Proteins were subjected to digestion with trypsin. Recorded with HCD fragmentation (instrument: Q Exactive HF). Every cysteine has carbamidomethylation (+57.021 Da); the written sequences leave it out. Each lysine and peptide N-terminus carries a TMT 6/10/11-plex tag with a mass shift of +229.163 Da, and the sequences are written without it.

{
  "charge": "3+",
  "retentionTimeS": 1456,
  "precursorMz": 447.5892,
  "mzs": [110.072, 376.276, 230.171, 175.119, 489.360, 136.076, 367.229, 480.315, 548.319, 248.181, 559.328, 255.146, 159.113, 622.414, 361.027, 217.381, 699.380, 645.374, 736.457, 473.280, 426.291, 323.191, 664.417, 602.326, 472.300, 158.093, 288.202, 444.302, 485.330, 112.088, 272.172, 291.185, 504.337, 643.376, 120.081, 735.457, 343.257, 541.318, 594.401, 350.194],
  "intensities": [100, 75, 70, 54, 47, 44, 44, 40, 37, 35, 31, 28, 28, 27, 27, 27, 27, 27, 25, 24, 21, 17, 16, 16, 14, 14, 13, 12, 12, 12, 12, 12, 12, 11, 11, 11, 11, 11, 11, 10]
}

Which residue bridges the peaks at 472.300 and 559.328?
gap=87.028; residue=serine (S); residue mass=87.032

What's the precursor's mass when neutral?
Multiplying (m/z − 1.00728) by 3 gives a neutral mass of 1339.746 Da.

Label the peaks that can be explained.
175.119 y1, 548.319 y4, 645.374 y5, 323.191 y5++, 472.300 b2, 559.328 b3, 158.093 y1-NH3, 541.318 b3-H2O, 444.302 a2, 110.072 immonium H, 112.088 immonium R-NH3, 136.076 immonium Y, 230.171 tag ion

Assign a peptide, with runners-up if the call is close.
1. ELSHPPLYR (prob. 0.98)

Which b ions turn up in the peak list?
b2 and b3.

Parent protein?
SOS Ras/Rho guanine nucleotide exchange factor 2 (Sos2, A0ABK0M1M3), residues 1416 to 1424.